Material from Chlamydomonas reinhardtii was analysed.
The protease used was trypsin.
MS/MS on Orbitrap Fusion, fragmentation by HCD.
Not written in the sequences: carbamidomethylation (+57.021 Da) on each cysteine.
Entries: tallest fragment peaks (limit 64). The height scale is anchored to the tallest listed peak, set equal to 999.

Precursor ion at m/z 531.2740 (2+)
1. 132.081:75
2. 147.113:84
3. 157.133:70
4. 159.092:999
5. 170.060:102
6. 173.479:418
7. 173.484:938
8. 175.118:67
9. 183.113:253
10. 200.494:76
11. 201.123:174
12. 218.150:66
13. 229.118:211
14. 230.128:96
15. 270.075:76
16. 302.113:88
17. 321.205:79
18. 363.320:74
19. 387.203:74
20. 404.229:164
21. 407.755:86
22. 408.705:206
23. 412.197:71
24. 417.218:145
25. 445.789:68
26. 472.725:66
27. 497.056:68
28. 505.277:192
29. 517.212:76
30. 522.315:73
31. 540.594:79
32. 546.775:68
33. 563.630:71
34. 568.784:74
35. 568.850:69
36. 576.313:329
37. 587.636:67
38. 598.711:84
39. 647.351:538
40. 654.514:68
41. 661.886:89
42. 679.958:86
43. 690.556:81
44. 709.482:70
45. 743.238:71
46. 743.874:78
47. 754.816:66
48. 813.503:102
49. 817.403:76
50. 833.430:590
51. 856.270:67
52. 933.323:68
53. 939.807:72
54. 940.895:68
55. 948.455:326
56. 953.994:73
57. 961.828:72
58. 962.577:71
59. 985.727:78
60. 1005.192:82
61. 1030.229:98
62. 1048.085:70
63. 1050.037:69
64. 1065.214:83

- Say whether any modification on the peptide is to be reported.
  No modification to report.

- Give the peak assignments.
  147.113 is y1 +K, 218.150 is y2 +A, 404.229 is y3 +W, 505.277 is y4 +T, 576.313 is y5 +A, 647.351 is y6 +A, 833.430 is y7 +W, 417.218 is y7^2, 948.455 is y8 +D, 229.118 is b2 +LD, 408.705 is y7-NH3^2, 201.123 is a2, 387.203 is a3, 302.113 is internal DW, 159.092 is Imm-W

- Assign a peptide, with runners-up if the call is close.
  LDWAATWAK
Est. probability: 99%

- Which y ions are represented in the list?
  y1, y2, y3, y4, y5, y6, y7 and y8.

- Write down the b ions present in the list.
  b2.

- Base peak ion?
  Ion: Imm-W. m/z: 159.092. Corresponds to the immonium ion of tryptophan.

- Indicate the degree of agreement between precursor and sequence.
  -0.7 ppm, based on a calculated m/z of 531.2744.